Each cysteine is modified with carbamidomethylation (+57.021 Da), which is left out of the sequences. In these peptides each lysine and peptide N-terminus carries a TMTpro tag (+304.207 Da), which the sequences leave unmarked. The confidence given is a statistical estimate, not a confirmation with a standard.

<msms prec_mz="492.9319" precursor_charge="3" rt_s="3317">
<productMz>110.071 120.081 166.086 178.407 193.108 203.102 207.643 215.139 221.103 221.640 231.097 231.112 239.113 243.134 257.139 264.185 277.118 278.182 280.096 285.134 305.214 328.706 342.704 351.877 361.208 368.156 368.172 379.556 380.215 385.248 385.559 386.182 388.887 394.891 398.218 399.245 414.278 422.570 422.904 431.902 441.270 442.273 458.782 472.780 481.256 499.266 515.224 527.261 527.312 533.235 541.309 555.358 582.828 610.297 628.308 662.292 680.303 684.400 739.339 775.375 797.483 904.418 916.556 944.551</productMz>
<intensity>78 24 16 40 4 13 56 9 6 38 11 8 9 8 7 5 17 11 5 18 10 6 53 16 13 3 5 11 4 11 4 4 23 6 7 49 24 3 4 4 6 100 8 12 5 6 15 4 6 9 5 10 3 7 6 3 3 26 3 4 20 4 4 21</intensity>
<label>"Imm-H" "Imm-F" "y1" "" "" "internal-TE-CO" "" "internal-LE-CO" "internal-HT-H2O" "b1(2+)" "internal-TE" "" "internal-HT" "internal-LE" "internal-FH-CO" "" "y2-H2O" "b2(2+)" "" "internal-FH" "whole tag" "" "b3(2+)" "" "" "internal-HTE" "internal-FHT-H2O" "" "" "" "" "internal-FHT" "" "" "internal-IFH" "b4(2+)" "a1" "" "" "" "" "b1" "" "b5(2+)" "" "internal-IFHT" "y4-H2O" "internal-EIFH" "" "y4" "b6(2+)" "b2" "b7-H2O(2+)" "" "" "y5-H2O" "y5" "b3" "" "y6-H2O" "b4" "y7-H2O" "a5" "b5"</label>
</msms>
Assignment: HLEIFHTEF
P(correct): 0.99
Formula: C64[13C]7H102N14[15N]2O18 | Mass error: +0.3 ppm | Matched intensity: 72% | Backbone bonds with an ion: 7 of 8 | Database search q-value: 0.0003 | Species: Homo sapiens | Precursor neutral mass: 1475.774 Da | Specificity: one end was not made by the enzyme

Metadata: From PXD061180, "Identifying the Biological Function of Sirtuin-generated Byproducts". This sample is of Homo sapiens origin. The sample: strain: HCT116; material: cell lysate; extract: soluble fraction after 48-58 °C heat gradient; multiplexed treatments: water control, O-acetyl-ADP-ribose, ADP-ribose, nicotinamide, NAD, AMP (1 mM each). Protein cleavage by trypsin. Precursors were fragmented using HCD; instrument: Orbitrap Fusion Lumos.